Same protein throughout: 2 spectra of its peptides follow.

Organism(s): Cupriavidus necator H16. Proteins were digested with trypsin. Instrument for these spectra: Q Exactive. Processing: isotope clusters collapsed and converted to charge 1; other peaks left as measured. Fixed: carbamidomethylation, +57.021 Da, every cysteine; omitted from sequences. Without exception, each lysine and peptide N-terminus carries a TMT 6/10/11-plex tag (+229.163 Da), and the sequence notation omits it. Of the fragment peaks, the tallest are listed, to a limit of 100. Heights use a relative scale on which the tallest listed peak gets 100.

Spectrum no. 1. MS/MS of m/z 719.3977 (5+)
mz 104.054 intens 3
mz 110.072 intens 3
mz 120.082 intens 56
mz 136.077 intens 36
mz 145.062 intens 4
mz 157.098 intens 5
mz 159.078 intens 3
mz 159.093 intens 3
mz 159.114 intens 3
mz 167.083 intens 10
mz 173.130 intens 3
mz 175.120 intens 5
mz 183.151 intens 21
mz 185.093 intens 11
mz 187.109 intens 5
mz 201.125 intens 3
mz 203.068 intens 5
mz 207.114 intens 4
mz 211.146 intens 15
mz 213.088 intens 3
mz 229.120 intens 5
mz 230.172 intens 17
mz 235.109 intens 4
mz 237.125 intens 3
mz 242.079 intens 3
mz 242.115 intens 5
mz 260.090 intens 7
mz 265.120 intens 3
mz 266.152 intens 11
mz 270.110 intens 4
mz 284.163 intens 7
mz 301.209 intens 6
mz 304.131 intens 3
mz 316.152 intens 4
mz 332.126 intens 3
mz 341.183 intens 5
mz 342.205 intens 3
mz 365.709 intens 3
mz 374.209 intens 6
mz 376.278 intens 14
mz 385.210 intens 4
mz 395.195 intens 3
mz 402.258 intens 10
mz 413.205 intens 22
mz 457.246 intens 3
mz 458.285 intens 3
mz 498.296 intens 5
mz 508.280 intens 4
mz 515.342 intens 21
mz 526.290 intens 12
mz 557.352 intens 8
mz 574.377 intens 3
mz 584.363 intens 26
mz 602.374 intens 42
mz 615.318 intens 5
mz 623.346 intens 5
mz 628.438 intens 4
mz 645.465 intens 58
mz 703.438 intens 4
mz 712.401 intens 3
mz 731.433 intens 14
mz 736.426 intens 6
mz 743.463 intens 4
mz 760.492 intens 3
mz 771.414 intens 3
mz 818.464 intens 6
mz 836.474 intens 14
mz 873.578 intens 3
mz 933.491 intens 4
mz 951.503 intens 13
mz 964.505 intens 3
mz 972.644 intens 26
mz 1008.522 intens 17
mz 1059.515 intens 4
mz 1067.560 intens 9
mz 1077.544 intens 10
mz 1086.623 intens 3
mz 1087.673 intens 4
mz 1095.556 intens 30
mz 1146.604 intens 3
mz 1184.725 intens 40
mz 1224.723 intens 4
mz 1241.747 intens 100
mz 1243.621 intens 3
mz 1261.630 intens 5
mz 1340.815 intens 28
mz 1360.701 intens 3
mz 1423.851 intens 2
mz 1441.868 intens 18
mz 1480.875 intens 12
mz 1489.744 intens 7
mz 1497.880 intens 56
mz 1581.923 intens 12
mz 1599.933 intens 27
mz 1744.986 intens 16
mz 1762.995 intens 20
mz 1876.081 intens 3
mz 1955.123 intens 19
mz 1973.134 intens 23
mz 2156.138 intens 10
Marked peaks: 376.278 y1, 645.465 y3, 760.492 y4, 873.578 y5, 972.644 y6, 1087.673 y7, 1184.725 y8, 1241.747 y9, 1340.815 y10, 1441.868 y11, 1599.933 y13, 1762.995 y14, 1876.081 y15, 1973.134 y16, 301.209 b1, 402.258 b2, 515.342 b3, 602.374 b4, 836.474 b6, 951.503 b7, 1008.522 b8, 1095.556 b9, 628.438 y3-NH3, 743.463 y4-NH3, 1224.723 y9-NH3, 1423.851 y11-H2O, 1480.875 y12-H2O, 1581.923 y13-H2O, 1744.986 y14-H2O, 1955.123 y16-H2O, 584.363 b4-H2O, 731.433 b5-H2O, 818.464 b6-H2O, 933.491 b7-H2O, 1077.544 b9-H2O, 1261.630 b11-H2O, 1360.701 b12-H2O, 1489.744 b13-H2O, 574.377 a4, 1067.560 a9, 145.062 GS internal, 157.098 VG internal, 159.078 TG internal, 159.114 SV-CO internal, 167.083 SP-H2O internal, 173.130 LS-CO internal, 183.151 LP-CO internal, 185.093 SP internal, 187.109 SV internal, 201.125 LS internal, 203.068 SD internal, 207.114 SF-CO internal, 211.146 LP internal, 213.088 PD internal, 229.120 VE internal, 235.109 SF internal, 237.125 YT-CO internal, 242.079 SDG-H2O internal, 242.115 GSP internal, 260.090 SDG internal, 265.120 YT internal, 266.152 PSV-H2O internal, 270.110 GPD internal, 284.163 PSV internal, 316.152 SVE internal, 342.205 VEL internal, 374.209 PIY internal, 413.205 PSVE internal, 526.290 PSVEL internal, 623.346 PSVELP internal, 120.082 F immonium, 136.077 Y immonium, 230.172 intact tag
Hits:
1) ATLSFSDGSPSVELPIYTGTVGPDVIDIRK: 0.99

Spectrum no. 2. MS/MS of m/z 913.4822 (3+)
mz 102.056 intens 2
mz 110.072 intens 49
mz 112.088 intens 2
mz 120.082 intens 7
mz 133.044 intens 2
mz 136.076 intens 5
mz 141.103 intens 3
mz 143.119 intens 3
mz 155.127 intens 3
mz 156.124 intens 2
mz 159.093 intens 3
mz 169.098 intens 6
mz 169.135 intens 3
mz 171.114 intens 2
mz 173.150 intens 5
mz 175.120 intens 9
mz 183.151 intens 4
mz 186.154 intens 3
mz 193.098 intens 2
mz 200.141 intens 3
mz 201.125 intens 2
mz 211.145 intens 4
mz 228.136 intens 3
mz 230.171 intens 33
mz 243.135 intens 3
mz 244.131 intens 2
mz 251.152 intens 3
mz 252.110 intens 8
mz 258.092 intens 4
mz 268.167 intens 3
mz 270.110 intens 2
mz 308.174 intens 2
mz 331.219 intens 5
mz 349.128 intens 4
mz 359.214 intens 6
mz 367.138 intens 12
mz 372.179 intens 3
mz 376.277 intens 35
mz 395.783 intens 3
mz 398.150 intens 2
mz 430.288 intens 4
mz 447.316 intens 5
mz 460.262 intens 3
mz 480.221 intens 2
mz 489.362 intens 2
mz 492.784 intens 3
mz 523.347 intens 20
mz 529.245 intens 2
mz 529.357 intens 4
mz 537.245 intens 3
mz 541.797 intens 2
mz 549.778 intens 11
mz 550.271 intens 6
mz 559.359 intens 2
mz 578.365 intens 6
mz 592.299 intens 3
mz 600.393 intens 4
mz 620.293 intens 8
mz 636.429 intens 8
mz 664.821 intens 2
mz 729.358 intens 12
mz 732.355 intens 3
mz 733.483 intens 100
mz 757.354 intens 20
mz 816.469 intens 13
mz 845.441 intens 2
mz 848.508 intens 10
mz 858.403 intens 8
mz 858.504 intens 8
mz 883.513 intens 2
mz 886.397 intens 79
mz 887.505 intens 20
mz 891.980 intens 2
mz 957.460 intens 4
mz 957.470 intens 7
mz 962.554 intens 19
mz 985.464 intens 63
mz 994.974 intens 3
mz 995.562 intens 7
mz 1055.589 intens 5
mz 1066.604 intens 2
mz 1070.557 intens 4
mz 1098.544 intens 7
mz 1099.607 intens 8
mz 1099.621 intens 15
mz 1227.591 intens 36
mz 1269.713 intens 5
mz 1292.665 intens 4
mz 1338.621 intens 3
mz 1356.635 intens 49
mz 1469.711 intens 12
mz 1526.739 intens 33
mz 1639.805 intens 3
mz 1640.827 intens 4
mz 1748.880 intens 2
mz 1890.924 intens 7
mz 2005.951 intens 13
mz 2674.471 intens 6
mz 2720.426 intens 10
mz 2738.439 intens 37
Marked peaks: 376.277 y1, 523.347 y2, 636.429 y3, 733.483 y4, 848.508 y5, 962.554 y6, 1099.607 y7, 1269.713 y9, 359.214 b1, 460.262 b2, 620.293 b3, 757.354 b4, 886.397 b5, 985.464 b6, 1098.544 b7, 549.778 b7++, 1227.591 b8, 1356.635 b9, 1469.711 b10, 1526.739 b11, 1890.924 b14, 2005.951 b15, 541.797 y7-NH3++, 1338.621 b9-H2O, 994.974 b15-NH3++, 331.219 a1, 592.299 a3, 729.358 a4, 858.403 a5, 957.470 a6, 1070.557 a7, 2738.439 parent, 143.119 LG-CO internal, 171.114 LG internal, 183.151 PL-CO internal, 211.145 PL internal, 243.135 LE internal, 251.152 LH internal, 252.110 HN internal, 308.174 GLH internal, 367.138 HND internal, 372.179 LEE internal, 480.221 LHND internal, 102.056 E immonium, 110.072 H immonium, 120.082 F immonium, 133.044 C(cam) immonium, 230.171 intact tag
Hits:
1) ETCHEVLEELGLHNDPLFK: 0.99

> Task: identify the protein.
Citrate synthase (cisY, Q0K8G2).

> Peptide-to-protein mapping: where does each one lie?
ATLSFSDGSPSVELPIYTGTVGPDVIDIRK (8-37), ETCHEVLEELGLHNDPLFK (325-343).

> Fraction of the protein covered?
11% of the sequence (49 out of 433 residues).